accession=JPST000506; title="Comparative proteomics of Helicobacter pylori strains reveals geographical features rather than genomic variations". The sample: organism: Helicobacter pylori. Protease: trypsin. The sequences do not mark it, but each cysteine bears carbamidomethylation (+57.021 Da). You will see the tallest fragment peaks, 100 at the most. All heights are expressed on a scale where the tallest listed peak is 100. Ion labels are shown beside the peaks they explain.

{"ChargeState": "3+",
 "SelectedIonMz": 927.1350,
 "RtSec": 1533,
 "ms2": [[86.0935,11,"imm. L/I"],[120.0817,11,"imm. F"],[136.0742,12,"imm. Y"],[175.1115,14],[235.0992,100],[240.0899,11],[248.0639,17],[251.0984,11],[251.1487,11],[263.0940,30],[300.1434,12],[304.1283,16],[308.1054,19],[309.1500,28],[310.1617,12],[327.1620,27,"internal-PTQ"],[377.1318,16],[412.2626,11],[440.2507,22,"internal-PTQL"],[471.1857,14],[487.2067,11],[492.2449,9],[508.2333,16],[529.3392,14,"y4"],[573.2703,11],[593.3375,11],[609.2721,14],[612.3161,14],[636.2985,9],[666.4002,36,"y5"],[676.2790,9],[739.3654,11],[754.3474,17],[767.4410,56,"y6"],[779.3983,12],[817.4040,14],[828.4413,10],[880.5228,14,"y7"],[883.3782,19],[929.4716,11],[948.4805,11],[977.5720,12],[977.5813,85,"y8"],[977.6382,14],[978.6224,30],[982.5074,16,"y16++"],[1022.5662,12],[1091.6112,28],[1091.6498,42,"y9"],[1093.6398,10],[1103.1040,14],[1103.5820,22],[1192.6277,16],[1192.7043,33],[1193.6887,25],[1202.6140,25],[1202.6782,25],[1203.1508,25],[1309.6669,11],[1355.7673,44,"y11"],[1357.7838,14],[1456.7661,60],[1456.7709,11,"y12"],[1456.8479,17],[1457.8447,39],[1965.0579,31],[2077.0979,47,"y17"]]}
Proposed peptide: DFNPTQLSCFITYTNPITHQIIR - 0.90
Molecular formula: C125H191N33O37S
Theoretical neutral mass: 2778.3799 Da
Cleavages seen: 10 of 22
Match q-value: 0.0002
Species: Helicobacter pylori
Observed mass: 2778.383 Da
Residues whose order the peaks leave open: D1-Q6, S8-I11, Y13-T14, Q20-R23